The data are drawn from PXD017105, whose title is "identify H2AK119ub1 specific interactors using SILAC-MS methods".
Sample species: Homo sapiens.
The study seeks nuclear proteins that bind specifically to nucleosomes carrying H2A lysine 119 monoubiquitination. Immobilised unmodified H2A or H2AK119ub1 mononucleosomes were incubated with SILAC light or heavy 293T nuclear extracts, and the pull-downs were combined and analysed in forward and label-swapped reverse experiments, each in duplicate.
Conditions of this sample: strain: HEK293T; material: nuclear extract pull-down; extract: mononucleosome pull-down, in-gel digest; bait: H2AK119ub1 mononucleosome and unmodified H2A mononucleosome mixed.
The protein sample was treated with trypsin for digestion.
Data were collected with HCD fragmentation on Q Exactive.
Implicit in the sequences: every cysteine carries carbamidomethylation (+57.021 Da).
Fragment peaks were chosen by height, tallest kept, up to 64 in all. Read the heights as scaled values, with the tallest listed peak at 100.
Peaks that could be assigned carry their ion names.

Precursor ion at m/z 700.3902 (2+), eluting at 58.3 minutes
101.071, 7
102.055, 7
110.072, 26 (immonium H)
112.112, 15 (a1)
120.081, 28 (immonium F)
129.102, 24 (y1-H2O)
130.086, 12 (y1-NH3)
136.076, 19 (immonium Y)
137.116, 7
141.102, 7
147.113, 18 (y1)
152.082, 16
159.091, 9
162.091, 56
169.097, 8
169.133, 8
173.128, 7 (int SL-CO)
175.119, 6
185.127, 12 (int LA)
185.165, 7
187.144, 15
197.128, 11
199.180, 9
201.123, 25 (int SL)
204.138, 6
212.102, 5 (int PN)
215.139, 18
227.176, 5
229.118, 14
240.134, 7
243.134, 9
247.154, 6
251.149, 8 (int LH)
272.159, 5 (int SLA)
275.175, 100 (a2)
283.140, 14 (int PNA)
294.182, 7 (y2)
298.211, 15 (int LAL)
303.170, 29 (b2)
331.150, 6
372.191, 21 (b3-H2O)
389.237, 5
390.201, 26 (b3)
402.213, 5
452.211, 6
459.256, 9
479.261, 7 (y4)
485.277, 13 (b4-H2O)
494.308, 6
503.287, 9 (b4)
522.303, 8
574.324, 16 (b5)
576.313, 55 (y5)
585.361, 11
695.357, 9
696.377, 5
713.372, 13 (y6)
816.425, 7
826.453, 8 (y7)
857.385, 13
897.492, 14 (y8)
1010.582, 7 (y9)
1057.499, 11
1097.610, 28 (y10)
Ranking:
* [Delta:H(2)C(2)]-LYSLALHPNAFK (0.90)
Modified residues: an acetaldehyde adduct on the N-terminus | Monoisotopic mass: 1398.7660 Da | Matched intensity: 63% | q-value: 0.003 | Protein: DNA-dependent protein kinase catalytic subunit (PRKDC, P78527) | Observed mass: 1398.766 Da